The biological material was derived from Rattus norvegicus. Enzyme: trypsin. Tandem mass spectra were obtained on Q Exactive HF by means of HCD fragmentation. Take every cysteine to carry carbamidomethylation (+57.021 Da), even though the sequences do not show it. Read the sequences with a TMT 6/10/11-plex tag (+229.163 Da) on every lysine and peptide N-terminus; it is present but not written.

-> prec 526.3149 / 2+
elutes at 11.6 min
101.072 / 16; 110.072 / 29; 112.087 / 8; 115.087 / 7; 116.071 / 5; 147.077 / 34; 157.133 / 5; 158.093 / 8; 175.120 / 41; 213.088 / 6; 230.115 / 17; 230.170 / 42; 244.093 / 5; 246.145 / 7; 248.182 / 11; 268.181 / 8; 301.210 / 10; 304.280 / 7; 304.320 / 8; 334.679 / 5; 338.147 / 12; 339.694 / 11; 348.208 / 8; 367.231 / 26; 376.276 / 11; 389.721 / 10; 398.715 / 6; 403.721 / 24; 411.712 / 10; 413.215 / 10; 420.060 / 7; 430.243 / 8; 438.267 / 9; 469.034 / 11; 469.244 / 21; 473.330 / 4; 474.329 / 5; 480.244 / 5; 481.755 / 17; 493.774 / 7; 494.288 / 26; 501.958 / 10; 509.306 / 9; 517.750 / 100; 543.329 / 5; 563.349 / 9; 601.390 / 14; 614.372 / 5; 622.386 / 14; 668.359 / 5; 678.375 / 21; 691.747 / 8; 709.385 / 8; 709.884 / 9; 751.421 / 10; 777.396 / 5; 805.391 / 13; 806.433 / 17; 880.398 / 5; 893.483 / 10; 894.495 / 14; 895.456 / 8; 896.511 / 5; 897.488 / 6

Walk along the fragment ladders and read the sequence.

Converting the precursor at m/z 526.3149 (2+) to neutral mass gives 1050.615 Da.

In the y series, reading runs from the C-terminus and begins at water plus a proton (19.018):
y1 175.120: +156.102 = R
y? 430.243: +255.123 = an unread stretch
y? 543.329: +113.086 = L/I
y? 614.372: +71.043 = A
y? 751.421: +137.049 = H
Step from the last y ion to MH+: 300.20 = A with the terminal +229.16

b ions, from the N-terminus, starting at a proton (1.007):
b1 301.210: +300.203 = A with the terminal +229.16
b2 438.267: +137.057 = H
b3 509.306: +71.039 = A
b4 622.386: +113.080 = L/I

Reading, N- to C-terminus: AHAL<255.123>R (unresolved stretches are given as masses). L = Leu or Ile.

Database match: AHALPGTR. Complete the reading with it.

PGT weighs 255.122, for the gap of 255.123.
Its calculated mass is 1050.614 Da, and the precursor gives 1050.615.

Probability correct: 0.99
Fragment assignments: 110.072 -> H immonium, 112.087 -> R-NH3 immonium, 158.093 -> y1-NH3, 175.120 -> y1, 230.170 -> cleaved tag, 301.210 -> b1, 413.215 -> y4-NH3, 430.243 -> y4, 438.267 -> b2, 509.306 -> b3, 543.329 -> y5, 614.372 -> y6, 622.386 -> b4, 751.421 -> y7